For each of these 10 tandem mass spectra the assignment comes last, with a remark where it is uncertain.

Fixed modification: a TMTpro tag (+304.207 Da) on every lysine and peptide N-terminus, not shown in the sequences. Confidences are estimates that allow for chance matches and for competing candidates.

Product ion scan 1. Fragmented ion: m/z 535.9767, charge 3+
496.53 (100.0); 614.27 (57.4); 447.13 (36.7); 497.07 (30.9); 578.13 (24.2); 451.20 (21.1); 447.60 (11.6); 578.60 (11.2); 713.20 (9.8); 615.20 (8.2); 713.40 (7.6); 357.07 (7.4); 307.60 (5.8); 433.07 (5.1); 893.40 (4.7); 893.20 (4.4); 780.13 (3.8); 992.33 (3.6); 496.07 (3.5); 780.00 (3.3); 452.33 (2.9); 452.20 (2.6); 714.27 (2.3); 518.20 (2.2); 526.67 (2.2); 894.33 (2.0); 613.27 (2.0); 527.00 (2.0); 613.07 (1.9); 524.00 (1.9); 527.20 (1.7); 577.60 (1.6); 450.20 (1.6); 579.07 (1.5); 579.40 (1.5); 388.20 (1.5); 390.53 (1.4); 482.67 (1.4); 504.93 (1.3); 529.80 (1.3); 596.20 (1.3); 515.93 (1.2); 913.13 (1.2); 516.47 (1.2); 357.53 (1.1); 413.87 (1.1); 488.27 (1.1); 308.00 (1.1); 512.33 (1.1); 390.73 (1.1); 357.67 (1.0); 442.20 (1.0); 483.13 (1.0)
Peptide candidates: {"TMQDIVYK": 0.95}
PTMs: only the fixed ones
Molecular formula: C60[13C]14H122N12[15N]4O20S
Explained intensity: 71%
Protein match: Polycomb group RING finger protein 3 (PCGF3, Q3KNV8)
Peak labels: 451.20 is y1, 614.27 is y2, 307.60 is y2(2+), 713.20 is y3, 357.07 is y3(2+), 780.13 is b4, 893.40 is b5, 447.13 is b5(2+), 992.33 is b6, 496.53 is b6(2+), 578.13 is b7(2+), 433.07 is y1-H2O, 452.20 is y1 isotope, 615.20 is y2 isotope, 894.33 is b5 isotope

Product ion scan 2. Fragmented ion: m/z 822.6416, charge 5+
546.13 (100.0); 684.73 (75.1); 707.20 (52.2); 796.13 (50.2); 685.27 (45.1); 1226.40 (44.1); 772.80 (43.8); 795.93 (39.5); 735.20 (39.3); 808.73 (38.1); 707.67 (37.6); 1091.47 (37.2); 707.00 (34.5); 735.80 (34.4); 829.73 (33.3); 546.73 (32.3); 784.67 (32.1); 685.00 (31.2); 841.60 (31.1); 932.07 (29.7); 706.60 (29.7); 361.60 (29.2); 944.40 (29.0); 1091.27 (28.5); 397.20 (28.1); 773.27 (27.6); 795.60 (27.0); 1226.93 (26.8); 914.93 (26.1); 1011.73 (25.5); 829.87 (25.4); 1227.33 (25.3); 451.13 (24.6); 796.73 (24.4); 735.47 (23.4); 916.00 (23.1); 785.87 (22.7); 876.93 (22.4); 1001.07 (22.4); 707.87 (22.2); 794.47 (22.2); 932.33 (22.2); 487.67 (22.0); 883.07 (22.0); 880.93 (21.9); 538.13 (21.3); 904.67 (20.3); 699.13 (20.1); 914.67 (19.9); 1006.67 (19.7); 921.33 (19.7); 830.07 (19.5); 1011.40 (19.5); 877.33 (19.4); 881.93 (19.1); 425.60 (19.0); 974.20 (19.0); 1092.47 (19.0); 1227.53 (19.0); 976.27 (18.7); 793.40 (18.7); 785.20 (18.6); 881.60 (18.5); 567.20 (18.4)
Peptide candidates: {"AM[Oxidation]QAAGQIPATALLPTMTPDGLAVTPTPVPVVGSQMTR": 0.90}
PTMs: oxidation on M2
Molecular formula: C173[13C]7H303N45[15N]2O55S3
Explained intensity: 12%
Protein match: Splicing factor U2AF 65 kDa subunit (U2AF2, P26368)
Peak labels: 877.33 is y8, 685.00 is y13(2+), 735.47 is y14(2+), 785.20 is y15(2+), 1011.73 is y20(2+), 793.40 is b5, 1091.47 is b8, 1226.93 is y24(2+) or b22-H2O(2+), 1092.47 is b8 isotope

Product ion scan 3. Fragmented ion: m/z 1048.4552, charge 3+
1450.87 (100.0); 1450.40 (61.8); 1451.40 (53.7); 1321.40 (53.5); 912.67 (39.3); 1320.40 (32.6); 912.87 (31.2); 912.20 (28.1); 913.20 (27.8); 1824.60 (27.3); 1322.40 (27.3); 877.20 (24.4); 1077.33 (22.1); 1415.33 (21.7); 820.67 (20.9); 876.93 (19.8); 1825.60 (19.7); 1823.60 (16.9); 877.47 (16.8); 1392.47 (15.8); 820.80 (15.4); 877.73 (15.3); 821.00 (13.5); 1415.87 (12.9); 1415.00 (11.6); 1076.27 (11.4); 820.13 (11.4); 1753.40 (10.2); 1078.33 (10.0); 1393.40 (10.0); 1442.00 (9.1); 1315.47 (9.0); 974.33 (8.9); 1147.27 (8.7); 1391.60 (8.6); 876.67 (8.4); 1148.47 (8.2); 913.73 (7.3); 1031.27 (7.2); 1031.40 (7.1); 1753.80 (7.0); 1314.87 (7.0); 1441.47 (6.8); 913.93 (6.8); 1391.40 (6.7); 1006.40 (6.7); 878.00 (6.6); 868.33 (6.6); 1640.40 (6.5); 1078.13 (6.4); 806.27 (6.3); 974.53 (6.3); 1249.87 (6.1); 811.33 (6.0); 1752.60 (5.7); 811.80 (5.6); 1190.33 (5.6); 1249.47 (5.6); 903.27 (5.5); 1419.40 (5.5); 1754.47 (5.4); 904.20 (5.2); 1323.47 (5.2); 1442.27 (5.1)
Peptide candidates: {"DMYMESEGGDGYLAPENGYLMEAAPE": 0.60, "another sequence or form": 0.40}
Peak labels: 1320.40 is y12, 1391.60 is y13, 974.33 is b5, 1190.33 is b7, 1419.40 is b10, 1752.60 is b13, 877.20 is b13(2+), 1823.60 is b14, 912.67 is b14(2+), 1314.87 is b21(2+), 1415.00 is b23(2+), 1450.40 is b24(2+)

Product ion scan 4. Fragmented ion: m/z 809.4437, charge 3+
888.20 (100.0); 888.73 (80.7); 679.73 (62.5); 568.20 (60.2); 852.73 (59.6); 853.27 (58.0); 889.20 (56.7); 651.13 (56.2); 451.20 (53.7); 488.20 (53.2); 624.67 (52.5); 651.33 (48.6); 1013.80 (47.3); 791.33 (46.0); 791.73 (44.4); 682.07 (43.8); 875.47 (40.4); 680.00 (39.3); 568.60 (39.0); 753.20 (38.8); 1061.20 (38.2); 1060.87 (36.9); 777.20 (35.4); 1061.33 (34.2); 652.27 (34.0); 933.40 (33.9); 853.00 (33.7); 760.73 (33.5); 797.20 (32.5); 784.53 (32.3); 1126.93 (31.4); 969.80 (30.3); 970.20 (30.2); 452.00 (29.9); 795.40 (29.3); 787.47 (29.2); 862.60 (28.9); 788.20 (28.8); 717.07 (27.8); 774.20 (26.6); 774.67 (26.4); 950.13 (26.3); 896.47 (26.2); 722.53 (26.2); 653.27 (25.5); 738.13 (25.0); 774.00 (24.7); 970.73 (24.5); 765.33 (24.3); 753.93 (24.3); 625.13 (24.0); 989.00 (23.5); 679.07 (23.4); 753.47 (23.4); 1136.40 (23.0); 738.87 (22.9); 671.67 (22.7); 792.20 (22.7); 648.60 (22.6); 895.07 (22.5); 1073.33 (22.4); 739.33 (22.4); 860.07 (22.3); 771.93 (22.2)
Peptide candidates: {"VEM[Oxidation]LDNLLDIEVAYSLLR": 0.90}
PTMs: oxidation on M3
Molecular formula: C102[13C]7H181N23[15N]2O34S
Explained intensity: 22%
Protein match: Poly [ADP-ribose] polymerase 1 (PARP1, P09874)
Peak labels: 488.20 is y4, 651.13 is y5, 950.13 is y8, 682.07 is b9(2+), 738.87 is b10(2+), 852.73 is b12(2+), 888.20 is b13(2+), 969.80 is b14(2+), 1013.80 is b15(2+), 1126.93 is b17(2+), 765.33 is a4

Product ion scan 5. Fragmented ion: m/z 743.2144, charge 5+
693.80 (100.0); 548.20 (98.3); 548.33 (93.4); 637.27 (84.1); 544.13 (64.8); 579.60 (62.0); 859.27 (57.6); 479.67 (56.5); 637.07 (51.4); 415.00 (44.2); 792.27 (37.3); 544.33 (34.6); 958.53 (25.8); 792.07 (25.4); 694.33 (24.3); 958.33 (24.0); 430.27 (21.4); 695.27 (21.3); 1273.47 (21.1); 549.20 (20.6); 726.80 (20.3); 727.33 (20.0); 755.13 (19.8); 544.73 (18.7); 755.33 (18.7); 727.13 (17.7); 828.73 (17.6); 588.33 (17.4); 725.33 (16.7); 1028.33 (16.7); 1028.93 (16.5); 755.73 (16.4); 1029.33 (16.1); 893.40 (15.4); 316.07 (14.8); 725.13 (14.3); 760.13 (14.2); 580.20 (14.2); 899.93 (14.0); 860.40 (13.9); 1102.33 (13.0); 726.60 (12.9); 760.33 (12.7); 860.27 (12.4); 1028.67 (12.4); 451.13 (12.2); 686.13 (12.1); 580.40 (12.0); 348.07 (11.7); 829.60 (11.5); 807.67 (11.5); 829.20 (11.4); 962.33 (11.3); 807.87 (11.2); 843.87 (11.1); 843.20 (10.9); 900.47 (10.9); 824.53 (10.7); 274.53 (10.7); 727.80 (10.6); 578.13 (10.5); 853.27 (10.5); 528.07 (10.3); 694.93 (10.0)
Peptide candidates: {"GLIDGVVEADLVEALQEFGPISYVVVM[Oxidation]PK": 0.90}
PTMs: oxidation on M27
Molecular formula: C158[13C]14H277N33[15N]4O50S
Explained intensity: 44%
Protein match: Heterogeneous nuclear ribonucleoprotein L (HNRNPL, P14866)
Peak labels: 451.13 is y1, 548.20 is y2, 274.53 is y2(2+), 348.07 is y3(2+), 893.40 is y5, 726.80 is y10(2+), 755.33 is y11(2+), 588.33 is b3, 760.13 is b5, 859.27 is b6, 958.53 is b7, 479.67 is b7(2+), 544.13 is b8(2+), 1273.47 is b10, 637.27 is b10(2+), 693.80 is b11(2+), 843.20 is b14(2+), 899.93 is b15(2+), 1028.33 is b17(2+), 1102.33 is b18(2+), 860.27 is b6 isotope

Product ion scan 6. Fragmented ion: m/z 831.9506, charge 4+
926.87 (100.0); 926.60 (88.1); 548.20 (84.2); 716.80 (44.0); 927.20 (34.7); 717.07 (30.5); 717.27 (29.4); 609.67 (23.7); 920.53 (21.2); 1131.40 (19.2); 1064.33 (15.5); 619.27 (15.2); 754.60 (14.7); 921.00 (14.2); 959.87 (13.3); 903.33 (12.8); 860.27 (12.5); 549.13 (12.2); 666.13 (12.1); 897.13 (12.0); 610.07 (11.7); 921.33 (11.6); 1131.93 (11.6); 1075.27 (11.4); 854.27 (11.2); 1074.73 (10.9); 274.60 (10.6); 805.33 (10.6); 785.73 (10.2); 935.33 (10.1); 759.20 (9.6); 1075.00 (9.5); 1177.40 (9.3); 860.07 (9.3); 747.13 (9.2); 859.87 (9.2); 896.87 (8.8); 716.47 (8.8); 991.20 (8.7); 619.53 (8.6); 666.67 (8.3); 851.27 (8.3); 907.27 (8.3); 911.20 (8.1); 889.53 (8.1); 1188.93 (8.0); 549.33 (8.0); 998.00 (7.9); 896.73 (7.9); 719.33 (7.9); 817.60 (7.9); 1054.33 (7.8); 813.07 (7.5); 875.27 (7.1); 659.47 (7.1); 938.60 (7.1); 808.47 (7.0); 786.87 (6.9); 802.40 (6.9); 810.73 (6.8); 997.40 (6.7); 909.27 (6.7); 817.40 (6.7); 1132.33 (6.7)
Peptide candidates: {"DDPSQSANVLGEAQKLNDSQAPK": 0.90}
PTMs: only the fixed ones
Molecular formula: C123[13C]21H237N33[15N]6O49
Explained intensity: 17%
Protein match: Immunoglobulin G-binding protein A (spa, P38507)
Peak labels: 548.20 is y2, 619.27 is y3, 1054.33 is y14(2+), 719.33 is b4, 1075.27 is b15(2+), 1131.93 is b16(2+), 1188.93 is b17(2+), 817.60 is y5-NH3, 549.13 is y2 isotope

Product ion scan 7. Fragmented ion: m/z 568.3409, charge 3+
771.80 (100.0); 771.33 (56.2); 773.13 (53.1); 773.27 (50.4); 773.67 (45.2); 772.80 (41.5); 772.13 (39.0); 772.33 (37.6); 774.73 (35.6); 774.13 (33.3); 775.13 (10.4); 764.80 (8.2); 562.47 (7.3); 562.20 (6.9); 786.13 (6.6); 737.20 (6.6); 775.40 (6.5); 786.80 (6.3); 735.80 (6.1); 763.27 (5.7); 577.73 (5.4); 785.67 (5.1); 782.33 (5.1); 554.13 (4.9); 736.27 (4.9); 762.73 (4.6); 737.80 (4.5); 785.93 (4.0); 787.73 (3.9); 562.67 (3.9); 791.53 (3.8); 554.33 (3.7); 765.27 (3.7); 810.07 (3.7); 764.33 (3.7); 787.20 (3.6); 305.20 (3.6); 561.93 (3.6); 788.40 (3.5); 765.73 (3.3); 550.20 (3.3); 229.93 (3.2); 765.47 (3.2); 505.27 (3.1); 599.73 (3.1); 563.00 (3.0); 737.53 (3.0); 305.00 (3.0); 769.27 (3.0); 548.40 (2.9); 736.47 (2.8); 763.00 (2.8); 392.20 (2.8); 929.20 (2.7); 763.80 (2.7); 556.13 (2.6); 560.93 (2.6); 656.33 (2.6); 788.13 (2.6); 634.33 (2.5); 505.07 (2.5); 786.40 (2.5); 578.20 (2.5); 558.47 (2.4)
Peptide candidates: {"SLYNLGGSKR": 0.90}
PTMs: only the fixed ones
Molecular formula: C63[13C]14H129N17[15N]4O21
Explained intensity: 2%
Protein match: Keratin, type II cytoskeletal 5 (KRT5, P13647)
Peak labels: 392.20 is b1, 782.33 is b4, 764.80 is b9(2+)

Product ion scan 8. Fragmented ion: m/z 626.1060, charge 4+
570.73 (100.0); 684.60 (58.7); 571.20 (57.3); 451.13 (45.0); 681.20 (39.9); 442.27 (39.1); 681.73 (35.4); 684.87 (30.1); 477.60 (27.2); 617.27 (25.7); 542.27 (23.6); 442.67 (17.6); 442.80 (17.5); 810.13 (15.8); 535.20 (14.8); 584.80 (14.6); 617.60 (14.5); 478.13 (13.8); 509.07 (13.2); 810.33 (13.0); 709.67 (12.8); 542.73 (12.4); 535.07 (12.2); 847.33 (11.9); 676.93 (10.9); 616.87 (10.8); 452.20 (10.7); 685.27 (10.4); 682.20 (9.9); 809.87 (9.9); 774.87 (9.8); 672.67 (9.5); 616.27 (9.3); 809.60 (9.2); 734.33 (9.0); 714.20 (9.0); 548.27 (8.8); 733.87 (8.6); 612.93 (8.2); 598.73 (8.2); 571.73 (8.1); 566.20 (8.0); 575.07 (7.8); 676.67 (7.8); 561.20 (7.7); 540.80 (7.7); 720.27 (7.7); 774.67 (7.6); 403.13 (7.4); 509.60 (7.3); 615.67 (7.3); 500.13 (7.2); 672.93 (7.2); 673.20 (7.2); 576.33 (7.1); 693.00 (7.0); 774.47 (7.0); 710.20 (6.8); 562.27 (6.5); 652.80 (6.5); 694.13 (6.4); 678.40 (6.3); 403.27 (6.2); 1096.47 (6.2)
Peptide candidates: {"DDPSQSTNVLGEAKK": 0.99}
PTMs: only the fixed ones
Molecular formula: C89[13C]21H184N22[15N]6O36
Explained intensity: 37%
Protein match: Immunoglobulin G-binding protein A (spa, P38507)
Peak labels: 451.13 is y1, 442.27 is y2(2+), 542.27 is y4(2+), 570.73 is y5(2+), 676.93 is y7(2+), 734.33 is y8(2+), 535.20 is b2, 847.33 is b5, 575.07 is b8(2+), 681.20 is b10(2+), 709.67 is b11(2+), 774.47 is b12(2+), 810.13 is b13(2+), 566.20 is b8-H2O(2+), 615.67 is b9-H2O(2+), 452.20 is y1 isotope

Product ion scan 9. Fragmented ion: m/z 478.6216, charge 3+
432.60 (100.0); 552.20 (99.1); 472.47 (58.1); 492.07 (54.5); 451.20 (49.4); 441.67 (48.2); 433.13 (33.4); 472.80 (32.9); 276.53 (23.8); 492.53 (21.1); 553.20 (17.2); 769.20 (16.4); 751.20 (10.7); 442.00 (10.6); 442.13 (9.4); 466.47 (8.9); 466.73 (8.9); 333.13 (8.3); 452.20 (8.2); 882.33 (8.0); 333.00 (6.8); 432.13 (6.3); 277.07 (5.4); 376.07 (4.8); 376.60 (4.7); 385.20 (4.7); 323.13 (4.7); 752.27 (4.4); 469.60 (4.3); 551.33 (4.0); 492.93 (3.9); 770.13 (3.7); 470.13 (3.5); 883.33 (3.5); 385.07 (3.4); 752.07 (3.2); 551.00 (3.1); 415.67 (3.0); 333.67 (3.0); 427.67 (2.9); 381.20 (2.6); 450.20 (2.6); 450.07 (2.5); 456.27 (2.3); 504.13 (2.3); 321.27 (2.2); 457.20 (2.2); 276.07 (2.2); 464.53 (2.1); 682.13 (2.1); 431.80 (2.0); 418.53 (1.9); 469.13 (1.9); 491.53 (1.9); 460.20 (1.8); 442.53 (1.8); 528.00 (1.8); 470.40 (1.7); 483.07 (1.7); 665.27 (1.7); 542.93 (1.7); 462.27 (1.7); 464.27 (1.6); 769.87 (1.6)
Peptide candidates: {"VDYSITK": 0.85, "another sequence or form": 0.15}
PTMs: only the fixed ones
Molecular formula: C53[13C]14H110N10[15N]4O19
Explained intensity: 68%
Protein match: Transformer-2 protein homolog alpha (TRA2A, Q13595)
Peak labels: 451.20 is y1, 552.20 is y2, 276.53 is y2(2+), 333.13 is y3(2+), 682.13 is b3, 769.20 is b4, 385.20 is b4(2+), 882.33 is b5, 441.67 is b5(2+), 492.07 is b6(2+), 751.20 is b4-H2O, 432.60 is b5-H2O(2+), 472.47 is parent-H2O(3+), 452.20 is y1 isotope, 553.20 is y2 isotope, 752.07 is b4-H2O isotope, 883.33 is b5 isotope

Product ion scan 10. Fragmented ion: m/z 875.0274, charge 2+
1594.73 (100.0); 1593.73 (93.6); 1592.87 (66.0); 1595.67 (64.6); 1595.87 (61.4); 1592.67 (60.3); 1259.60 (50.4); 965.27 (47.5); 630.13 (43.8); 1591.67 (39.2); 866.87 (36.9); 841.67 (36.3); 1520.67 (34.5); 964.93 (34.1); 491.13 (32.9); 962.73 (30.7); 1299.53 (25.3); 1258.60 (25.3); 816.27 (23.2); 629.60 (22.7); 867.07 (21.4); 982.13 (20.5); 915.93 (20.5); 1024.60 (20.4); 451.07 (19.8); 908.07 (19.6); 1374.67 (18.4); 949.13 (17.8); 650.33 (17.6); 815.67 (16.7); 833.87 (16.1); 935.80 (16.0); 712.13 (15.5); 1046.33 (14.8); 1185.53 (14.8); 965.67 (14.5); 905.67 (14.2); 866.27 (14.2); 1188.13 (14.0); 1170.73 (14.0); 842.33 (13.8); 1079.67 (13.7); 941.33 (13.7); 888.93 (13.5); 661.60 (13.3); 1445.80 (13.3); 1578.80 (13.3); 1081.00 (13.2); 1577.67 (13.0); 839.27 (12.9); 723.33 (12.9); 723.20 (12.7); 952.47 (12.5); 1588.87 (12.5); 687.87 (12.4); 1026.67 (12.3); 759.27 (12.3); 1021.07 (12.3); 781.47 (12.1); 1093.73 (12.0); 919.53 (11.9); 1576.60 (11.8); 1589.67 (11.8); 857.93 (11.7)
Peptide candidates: {"ADNKFNK": 0.80, "another sequence or form": 0.20}
Peak labels: 451.07 is y1, 712.13 is y3, 1258.60 is y5, 630.13 is y5(2+), 491.13 is b2, 866.87 is parent-NH3(2+)

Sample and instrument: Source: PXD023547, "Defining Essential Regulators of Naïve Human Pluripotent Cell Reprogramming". Species sampled: Homo sapiens. Recorded for this sample: material: pluripotent stem cell chromatin; extract: anti-PCGF3+5 chromatin immunoprecipitation (RIME). The peptides come from proteins digested with trypsin. The instrument was Orbitrap Fusion Lumos, and the fragmentation method was CID. Fragment tolerance: 0.5 m/z.